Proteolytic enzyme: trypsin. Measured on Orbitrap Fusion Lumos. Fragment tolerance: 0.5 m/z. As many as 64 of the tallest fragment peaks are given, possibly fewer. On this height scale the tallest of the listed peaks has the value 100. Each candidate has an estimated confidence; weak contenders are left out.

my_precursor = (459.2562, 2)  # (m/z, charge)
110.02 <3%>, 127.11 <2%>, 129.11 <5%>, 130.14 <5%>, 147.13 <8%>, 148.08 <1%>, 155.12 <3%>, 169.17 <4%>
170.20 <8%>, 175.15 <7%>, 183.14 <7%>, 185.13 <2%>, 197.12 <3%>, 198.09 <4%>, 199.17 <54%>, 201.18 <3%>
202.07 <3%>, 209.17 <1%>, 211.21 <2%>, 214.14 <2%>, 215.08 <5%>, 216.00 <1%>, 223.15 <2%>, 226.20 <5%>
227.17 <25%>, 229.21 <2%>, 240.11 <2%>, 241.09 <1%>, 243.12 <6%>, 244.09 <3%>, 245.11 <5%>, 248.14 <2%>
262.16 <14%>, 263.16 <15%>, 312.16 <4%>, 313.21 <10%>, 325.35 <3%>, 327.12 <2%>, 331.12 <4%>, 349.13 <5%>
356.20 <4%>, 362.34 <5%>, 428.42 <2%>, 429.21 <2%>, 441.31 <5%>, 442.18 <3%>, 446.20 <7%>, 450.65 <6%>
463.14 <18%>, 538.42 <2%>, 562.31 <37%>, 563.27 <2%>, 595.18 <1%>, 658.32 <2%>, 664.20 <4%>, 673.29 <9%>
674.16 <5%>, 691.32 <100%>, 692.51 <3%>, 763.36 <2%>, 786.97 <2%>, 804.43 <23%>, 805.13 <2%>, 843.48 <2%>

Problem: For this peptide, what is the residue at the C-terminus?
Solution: It is arginine (R).

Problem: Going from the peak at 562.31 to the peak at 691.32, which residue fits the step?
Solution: Here the gap is 129.01, a match for glutamate (E) with its residue mass of 129.04.

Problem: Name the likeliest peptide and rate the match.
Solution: LLEVNSSR [secure]

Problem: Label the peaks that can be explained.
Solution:
691.32: y6
199.17: a2
562.31: y5
227.17: b2
804.43: y7
463.14: y4
262.16: y2
673.29: y6-H2O
175.15: y1
446.20: y4-NH3
245.11: y2-NH3
349.13: y3
674.16: y6-H2O iso1
356.20: b3
331.12: y3-H2O
692.51: y6 iso1
563.27: y5 iso1

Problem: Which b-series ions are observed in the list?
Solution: b2 and b3.

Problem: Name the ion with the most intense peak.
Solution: At m/z 691.32 the ion is y6, which denotes the last 6 residues (EVNSSR), charge 1+.